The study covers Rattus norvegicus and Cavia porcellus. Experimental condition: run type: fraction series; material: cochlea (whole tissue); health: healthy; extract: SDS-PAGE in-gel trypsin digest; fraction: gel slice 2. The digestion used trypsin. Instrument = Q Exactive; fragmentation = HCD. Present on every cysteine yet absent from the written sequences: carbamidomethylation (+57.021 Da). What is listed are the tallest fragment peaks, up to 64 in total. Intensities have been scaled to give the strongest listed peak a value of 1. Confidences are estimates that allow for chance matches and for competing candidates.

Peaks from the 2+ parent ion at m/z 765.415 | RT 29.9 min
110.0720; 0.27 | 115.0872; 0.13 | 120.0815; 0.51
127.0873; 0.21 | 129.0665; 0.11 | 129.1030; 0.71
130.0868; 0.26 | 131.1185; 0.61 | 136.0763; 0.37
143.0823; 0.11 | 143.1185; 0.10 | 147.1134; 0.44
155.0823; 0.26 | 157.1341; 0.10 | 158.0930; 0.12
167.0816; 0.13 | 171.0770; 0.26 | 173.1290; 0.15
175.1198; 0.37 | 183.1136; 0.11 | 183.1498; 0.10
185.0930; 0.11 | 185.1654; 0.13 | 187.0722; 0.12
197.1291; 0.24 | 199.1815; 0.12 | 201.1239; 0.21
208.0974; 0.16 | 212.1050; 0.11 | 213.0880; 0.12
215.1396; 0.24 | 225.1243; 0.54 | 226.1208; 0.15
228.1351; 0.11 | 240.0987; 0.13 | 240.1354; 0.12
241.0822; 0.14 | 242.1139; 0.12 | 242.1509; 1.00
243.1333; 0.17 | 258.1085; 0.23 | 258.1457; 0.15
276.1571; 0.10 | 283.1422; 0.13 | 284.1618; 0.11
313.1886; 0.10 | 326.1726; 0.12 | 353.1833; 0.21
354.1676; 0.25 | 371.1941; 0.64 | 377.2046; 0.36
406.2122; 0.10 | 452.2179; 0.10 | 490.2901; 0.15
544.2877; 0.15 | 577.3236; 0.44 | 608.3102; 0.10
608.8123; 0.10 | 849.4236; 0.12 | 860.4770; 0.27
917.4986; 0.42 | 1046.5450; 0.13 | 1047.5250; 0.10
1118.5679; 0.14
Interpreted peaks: 147.11: y1 +K, 276.16: y2 +E, 377.20: y3 +T, 490.29: y4 +I, 577.32: y5 +S, 860.48: y8 +PSV, 917.50: y9 +G, 1046.55: y10 +E, 242.15: b2 +LQ, 371.19: b3 +E, 129.10: y1-H2O, 130.09: y1-NH3, 258.15: y2-H2O, 225.12: b2-NH3, 353.18: b3-H2O, 354.17: b3-NH3, 242.11: internal-GPS, 284.16: internal-PSV
Peptide call: LQELEGPSVSITEK (confidence 99%)
Modified residues: none; Monoisotopic mass: 1528.7985 Da; Matched intensity: 44%; Species: Cavia porcellus; Neutral mass: 1528.815 Da